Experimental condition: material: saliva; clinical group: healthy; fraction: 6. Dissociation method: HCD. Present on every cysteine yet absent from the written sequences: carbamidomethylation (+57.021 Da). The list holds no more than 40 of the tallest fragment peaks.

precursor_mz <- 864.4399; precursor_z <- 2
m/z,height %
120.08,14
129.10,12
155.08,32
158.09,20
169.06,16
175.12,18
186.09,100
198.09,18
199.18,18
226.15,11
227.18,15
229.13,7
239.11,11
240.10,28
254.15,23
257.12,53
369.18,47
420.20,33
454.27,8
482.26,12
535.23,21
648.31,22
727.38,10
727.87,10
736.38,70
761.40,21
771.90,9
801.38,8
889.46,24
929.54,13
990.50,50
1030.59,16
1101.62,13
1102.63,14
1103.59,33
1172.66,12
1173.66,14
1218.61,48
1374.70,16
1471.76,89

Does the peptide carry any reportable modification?
Yes, as follows: deamidation on N13.

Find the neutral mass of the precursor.
Applying (m/z − 1.00728) × 2 yields 1726.865 Da.

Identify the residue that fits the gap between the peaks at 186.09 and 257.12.
The spacing of 71.03 matches alanine (A), whose residue mass is 71.04.

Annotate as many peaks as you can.
y1 175.12, y3 420.20, y4 535.23, y5 648.31, y6 761.40, y7 889.46, y8 990.50, y9 1103.59, y10 1218.61, y12 1374.70, y13 1471.76, y13²⁺ 736.38, y14²⁺ 771.90, b2 186.09, b3 257.12, y13-H2O²⁺ 727.38, y13-NH3²⁺ 727.87, b2-NH3 169.06, b3-H2O 239.11, b3-NH3 240.10, a2 158.09, a3 229.13, internal PG 155.08, internal LL-CO 199.18, internal LL 227.18, internal PGV 254.15, internal PGVD 369.18, internal PGVDL 482.26

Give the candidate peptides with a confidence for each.
#1 NAAPGVDLTQLLN[+0.9840]NMR	high, 98%

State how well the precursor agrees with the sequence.
theoretical_mz=864.4409; error=-1.1 ppm.

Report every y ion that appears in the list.
y1, y3, y4, y5, y6, y7, y8, y9, y10, y12, y13 and y14.

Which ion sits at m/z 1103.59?
m/z 1103.59 is assigned as y9, that is, the last 9 residues (LTQLLNNMR), charge 1+.

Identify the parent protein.
Keratin, type I cytoskeletal 10 (KRT10, P13645), residues 307 to 322.